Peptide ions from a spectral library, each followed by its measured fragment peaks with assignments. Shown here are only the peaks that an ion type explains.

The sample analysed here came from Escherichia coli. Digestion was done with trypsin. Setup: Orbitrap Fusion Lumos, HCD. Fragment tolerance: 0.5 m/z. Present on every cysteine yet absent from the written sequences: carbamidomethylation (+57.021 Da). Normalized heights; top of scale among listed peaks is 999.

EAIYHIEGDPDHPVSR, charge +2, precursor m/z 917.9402
136.13:174 imm(Y)
175.14:257 y1
201.15:237 b2
314.24:167 b3
458.29:253 y4
586.31:145 a5
595.35:999 y5
596.34:430 y5 isotope
614.28:226 b5
615.34:109 b5 isotope
680.01:117 y12^2+
727.38:103 b6
807.41:669 y7
808.40:315 y7 isotope
979.43:105 y9
1108.44:161 y10
1221.55:160 y11
Confidence in the match: almost certain

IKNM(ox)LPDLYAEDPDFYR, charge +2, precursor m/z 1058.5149
136.12:219 imm(Y)
175.18:242 y1
242.20:110 b2
338.22:106 y2 or b3-H2O
356.26:120 b3
485.29:404 y3
503.26:117 b4
680.37:103 y5-NH3
697.32:999 y5
698.36:478 y5 isotope
1500.63:169 y12
1501.62:155 y12 isotope
Confidence in the match: highly likely